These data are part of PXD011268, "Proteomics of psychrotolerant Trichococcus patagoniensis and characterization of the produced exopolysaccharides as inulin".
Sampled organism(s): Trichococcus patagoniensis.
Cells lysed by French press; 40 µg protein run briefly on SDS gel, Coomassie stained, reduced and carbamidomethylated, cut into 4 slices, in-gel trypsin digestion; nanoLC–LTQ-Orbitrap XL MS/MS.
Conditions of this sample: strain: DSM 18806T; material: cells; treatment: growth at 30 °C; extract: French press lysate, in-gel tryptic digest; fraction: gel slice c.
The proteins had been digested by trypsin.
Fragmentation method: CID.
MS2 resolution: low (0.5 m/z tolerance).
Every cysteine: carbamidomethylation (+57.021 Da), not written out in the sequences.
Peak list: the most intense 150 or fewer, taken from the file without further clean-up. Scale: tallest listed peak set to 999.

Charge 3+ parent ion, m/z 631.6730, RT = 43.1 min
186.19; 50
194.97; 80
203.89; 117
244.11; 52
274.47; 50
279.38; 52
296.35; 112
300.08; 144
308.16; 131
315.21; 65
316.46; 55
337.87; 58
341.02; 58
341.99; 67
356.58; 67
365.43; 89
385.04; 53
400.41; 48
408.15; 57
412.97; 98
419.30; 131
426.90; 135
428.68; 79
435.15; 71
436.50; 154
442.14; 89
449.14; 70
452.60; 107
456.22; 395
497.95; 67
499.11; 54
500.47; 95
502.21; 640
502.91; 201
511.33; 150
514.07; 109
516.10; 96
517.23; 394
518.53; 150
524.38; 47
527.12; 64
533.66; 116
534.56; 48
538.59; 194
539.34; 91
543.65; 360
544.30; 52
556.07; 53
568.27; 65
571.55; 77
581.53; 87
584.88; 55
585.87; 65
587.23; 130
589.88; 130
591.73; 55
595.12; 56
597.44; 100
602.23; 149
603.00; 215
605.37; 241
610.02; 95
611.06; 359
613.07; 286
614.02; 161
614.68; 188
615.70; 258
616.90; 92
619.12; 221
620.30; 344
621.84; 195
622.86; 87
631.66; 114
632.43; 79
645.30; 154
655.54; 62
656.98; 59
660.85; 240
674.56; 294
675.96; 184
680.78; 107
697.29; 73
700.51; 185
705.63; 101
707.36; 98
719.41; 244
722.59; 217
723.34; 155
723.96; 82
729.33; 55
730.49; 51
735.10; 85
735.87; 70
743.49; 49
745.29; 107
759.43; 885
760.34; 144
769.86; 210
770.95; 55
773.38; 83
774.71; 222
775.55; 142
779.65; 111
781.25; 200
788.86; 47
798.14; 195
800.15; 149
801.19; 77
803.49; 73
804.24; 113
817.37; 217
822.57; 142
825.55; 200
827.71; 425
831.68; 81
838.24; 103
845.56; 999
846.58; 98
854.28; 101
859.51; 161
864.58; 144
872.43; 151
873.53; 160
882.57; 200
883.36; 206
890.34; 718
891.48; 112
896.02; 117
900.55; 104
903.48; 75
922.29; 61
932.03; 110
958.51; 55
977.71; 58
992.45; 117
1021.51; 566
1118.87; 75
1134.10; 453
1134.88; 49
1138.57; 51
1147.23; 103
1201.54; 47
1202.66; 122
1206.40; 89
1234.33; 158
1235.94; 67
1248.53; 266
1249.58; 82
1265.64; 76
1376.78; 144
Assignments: y2+ 203.89; y5+ 517.23; y6+ 645.30; y7+ 759.43; y8+ 872.43; y9++ 502.21; y12++ 675.96; y13++ 719.41; y15++ 825.55; y16++ 903.48; b2+ 244.11; b4+ 456.22; b8+ 890.34; b9+ 1021.51; b9++ 511.33; b11+ 1248.53; b12+ 1376.78; b15++ 845.56; y7+ 13C 760.34; b8+ 13C 891.48; b11+ 13C 1249.58
Ranked matches:
  SRLVSMTDMLNKALEGK (99%)
Modifications: none | Cleavages seen: 10 of 16 | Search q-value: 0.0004 | Species: Trichococcus patagoniensis | Order not shown by the fragments: L3-V4, M6-D8, A13-E15, G16-K17